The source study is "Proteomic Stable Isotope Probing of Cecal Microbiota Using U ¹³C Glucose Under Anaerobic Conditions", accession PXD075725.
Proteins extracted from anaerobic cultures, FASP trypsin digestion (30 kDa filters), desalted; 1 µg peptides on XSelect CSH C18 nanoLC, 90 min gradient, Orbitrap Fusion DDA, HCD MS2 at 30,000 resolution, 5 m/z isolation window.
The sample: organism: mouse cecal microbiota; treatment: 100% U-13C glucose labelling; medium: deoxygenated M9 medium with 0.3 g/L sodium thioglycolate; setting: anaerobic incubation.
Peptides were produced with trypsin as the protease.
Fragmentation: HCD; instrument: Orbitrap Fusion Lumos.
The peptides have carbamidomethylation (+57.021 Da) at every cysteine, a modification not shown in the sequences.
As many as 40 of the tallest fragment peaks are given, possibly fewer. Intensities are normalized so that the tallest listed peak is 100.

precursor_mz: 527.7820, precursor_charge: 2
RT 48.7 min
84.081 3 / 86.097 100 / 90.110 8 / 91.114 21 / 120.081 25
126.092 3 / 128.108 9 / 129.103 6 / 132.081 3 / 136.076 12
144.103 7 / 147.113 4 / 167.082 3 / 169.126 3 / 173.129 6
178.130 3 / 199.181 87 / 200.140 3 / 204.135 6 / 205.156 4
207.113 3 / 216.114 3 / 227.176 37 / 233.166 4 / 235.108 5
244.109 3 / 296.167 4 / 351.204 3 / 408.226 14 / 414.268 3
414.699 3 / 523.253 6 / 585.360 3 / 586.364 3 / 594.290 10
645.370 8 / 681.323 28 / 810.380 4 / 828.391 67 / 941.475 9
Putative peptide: ILFSADGFGK, 99%
Modifications: none
Precursor mass error: -0.0 ppm
Cleavages seen: 9 of 9
Precursor neutral mass: 1053.549 Da
Order not fixed by the main ion series: none
Labelled peaks: imm. L/I = 86.097 | a2 = 199.181 | y8 = 828.391 | b2 = 227.176 | y7 = 681.323 | imm. F = 120.081 | y4 = 408.226 | y6 = 594.290 | y9 = 941.475 | y1-H2O = 129.103 | y2 = 204.135 | y5 = 523.253 | internal FS = 235.108 | y1 = 147.113 | y8-H2O = 810.380 | y3 = 351.204 | internal FS-CO = 207.113 | y8^2 = 414.699 | imm. K-NH3 = 84.081